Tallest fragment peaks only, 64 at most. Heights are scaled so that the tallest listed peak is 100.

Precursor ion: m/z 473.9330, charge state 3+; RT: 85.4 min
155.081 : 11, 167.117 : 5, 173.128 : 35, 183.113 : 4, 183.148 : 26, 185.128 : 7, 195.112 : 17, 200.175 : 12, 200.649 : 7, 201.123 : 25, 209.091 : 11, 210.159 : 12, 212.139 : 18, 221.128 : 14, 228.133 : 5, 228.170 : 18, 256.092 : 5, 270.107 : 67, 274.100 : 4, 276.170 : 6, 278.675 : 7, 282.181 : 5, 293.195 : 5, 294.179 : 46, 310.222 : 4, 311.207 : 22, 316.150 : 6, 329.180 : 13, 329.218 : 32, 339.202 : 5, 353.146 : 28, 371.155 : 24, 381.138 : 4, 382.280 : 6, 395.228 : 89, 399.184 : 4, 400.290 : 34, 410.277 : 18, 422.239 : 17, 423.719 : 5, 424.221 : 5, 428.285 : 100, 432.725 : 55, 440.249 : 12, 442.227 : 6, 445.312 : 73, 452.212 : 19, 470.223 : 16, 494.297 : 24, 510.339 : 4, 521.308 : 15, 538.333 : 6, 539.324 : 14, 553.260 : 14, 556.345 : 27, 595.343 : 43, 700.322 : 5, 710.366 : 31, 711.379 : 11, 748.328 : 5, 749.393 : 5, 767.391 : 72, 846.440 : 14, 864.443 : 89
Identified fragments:
428.285	b4
395.228	y3
864.443	y8
767.391	y7
270.107	PGD internal
432.725	y8++
294.179	y2
595.343	y5
173.128	VT-CO internal
400.290	a4
329.218	b3
710.366	y6
556.345	b5
201.123	VT internal
371.155	PGDT internal
494.297	y4
311.207	b3-H2O
228.170	b2
410.277	b4-H2O
470.223	PGDTV internal
846.440	y8-H2O
329.180	TVQ internal
210.159	b2-H2O
200.175	a2
155.081	PG internal
278.675	b5++
276.170	y2-H2O
538.333	b5-H2O
316.150	DTV internal
228.133	VQ internal
424.221	y8-H2O++ 13C
423.719	y8-H2O++
256.092	GDT-H2O internal
183.113	VT-H2O internal
274.100	GDT internal
Putative IDs:
1) KVTVQPGDTVTFK (confidence 99%)
Molecular formula: C64H106N16O20; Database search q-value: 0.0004

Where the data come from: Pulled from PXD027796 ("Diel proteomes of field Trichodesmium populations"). Digested with trypsin. Tandem mass spectra were obtained on Q Exactive HF.